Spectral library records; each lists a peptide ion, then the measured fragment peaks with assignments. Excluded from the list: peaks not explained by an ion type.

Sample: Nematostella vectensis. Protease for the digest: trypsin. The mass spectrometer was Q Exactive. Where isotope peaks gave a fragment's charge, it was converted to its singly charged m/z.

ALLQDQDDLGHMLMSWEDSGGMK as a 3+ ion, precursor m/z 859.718
    [185.128, 85%] b2
    [242.150, 25%] int(LQ)
    [244.094, 5%] int(QD)
    [274.121, 13%] int(SW)
    [278.155, 5%] y2
    [298.212, 23%] b3
    [392.195, 6%] y4
    [479.226, 30%] y5
    [594.254, 9%] y6
    [723.295, 21%] y7
    [754.816, 8%] y13++
    [839.879, 6%] y15++
    [897.389, 11%] y16++
    [909.372, 30%] y8
    [996.408, 49%] y9
    [1127.442, 28%] y10
    [1131.962, 70%] y20-NH3++
    [1140.463, 9%] y20++
    [1140.974, 20%] y20++ 13C
    [1240.534, 62%] y11
    [1371.573, 44%] y12
    [2151.883, 100%] y19
    [2393.011, 63%] y21
ID confidence: 0.99

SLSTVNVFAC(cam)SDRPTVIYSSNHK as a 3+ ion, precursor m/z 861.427
    [201.123, 26%] b2
    [214.118, 2%] int(VN)
    [266.161, 2%] y2-H2O
    [270.145, 9%] b3-H2O
    [284.170, 7%] y2
    [371.192, 12%] b4-H2O
    [470.261, 4%] b5-H2O
    [584.304, 12%] b6-H2O
    [651.349, 3%] y11++
    [735.343, 3%] y6
    [848.425, 3%] y7
    [867.919, 9%] b16++
    [932.446, 4%] y16-H2O++
    [932.936, 10%] y16-NH3++
    [1040.997, 7%] b19-NH3++
    [1049.518, 10%] b19++
    [1089.028, 4%] y19-NH3++
    [1097.544, 13%] y19++
    [1663.786, 11%] y14
    [1881.885, 100%] y16
    [1980.957, 27%] y17
    [2095.001, 87%] y18
    [2295.116, 18%] y20
    [2382.162, 38%] y21
ID confidence: 0.99

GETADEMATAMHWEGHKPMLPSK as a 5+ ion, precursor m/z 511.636
    [185.092, 6%] int(PS)
    [187.072, 25%] b2
    [217.082, 9%] int(DE-CO)
    [229.100, 8%] int(PM)
    [234.145, 7%] y2
    [245.077, 18%] int(DE)
    [270.108, 9%] b3-H2O
    [288.118, 14%] b3
    [313.186, 8%] y3-H2O
    [316.113, 6%] int(ADE)
    [331.197, 59%] y3
    [340.144, 12%] int(AMH)
    [444.281, 7%] y4
    [456.171, 12%] b5-H2O
    [474.183, 7%] b5
    [482.917, 6%] y12+++
    [575.320, 55%] y5
    [585.215, 19%] b6-H2O
    [603.227, 11%] b6
    [672.375, 93%] y6
    [716.258, 7%] b7-H2O
    [800.469, 7%] y7
    [910.948, 8%] y16++
    [994.551, 13%] y9
    [1446.732, 42%] y12
    [1577.771, 40%] y13
    [1648.807, 41%] y14
    [1749.855, 100%] y15
    [1802.878, 43%] y16-H2O
    [1820.890, 67%] y16
    [1951.931, 14%] y17
ID confidence: 0.99